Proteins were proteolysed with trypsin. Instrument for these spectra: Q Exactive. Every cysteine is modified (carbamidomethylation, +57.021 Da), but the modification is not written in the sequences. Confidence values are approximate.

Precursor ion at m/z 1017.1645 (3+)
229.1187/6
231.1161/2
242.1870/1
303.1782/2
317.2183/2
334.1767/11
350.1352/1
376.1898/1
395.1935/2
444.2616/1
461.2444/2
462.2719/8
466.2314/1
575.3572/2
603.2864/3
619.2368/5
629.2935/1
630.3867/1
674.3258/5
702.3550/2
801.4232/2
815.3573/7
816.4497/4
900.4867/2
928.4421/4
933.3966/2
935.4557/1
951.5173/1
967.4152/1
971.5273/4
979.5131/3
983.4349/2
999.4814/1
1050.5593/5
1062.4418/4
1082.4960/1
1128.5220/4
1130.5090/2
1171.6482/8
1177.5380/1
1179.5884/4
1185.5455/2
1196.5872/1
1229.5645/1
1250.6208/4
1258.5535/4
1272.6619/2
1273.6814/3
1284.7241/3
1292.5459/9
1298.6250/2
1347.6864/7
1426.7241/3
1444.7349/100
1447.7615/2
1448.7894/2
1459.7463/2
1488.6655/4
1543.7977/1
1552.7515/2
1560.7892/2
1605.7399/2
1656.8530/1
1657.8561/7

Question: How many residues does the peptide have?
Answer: 29 residues.

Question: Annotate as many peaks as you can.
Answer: 317.2183 (y3 +GLK); 630.3867 (y6 +IAE); 816.4497 (y8 +GE); 979.5131 (y9 +Y); 1050.5593 (y10 +A); 1179.5884 (y11 +E); 1250.6208 (y12 +A); 1347.6864 (y13 +P); 1444.7349 (y14 +P); 1543.7977 (y15 +V); 231.1161 (b2 +VM); 674.3258 (b6); 1177.5380 (b11); 1292.5459 (b12 +D); 1605.7399 (b15 +ITV); 242.1870 (y2-H2O); 1426.7241 (y14-H2O); 1488.6655 (b14-H2O); 229.1187 (internal-DI); 350.1352 (internal-DSF); 376.1898 (internal-FDI); 395.1935 (internal-PPAE); 466.2314 (internal-PPAEA); 619.2368 (internal-PGDSFD); 629.2935 (internal-PPAEAY)

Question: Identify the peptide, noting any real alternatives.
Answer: {"VMEGKEPGDSFDITVPPAEAYGEIAEGLK": "99%"}

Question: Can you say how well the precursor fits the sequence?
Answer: Since the calculated m/z is 1017.1619, the error works out to +2.6 ppm.